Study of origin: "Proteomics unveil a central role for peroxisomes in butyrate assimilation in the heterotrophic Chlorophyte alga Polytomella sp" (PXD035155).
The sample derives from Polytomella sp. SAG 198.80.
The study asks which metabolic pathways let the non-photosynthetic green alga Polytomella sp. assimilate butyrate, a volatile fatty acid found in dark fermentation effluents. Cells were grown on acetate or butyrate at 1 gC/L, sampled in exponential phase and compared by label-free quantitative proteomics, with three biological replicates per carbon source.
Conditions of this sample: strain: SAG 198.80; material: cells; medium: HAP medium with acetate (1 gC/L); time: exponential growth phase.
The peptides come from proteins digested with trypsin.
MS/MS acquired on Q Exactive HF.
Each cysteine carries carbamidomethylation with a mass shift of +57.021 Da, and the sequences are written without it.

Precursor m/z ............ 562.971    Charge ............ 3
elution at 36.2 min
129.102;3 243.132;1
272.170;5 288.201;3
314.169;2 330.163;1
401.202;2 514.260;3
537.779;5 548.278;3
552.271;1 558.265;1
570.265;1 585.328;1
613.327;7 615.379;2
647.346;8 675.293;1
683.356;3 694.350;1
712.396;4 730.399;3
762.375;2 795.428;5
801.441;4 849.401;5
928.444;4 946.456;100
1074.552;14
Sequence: VSLEALKPSDVFEPR
Match confidence: 99%
Other possibilities: none close
Modifications: none
Calculated monoisotopic mass: 1685.8988 Da
Intensity explained: 78%
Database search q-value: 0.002
Protein: Glycine cleavage system P-protein N-terminal domain-containing protein (PPAR00522_LOCUS19934, A0A7S0VS26)
Neutral mass: 1685.891 Da
Annotated peaks: 946.456 -> y8; 1074.552 -> y9; 647.346 -> y5; 849.401 -> y7; 272.170 -> y2; 537.779 -> y9++; 928.444 -> y8-H2O; 548.278 -> y4; 314.169 -> LEA internal; 401.202 -> SLEA internal; 762.375 -> y6; 675.293 -> PSDVFE internal; 330.163 -> SLE internal; 243.132 -> LE internal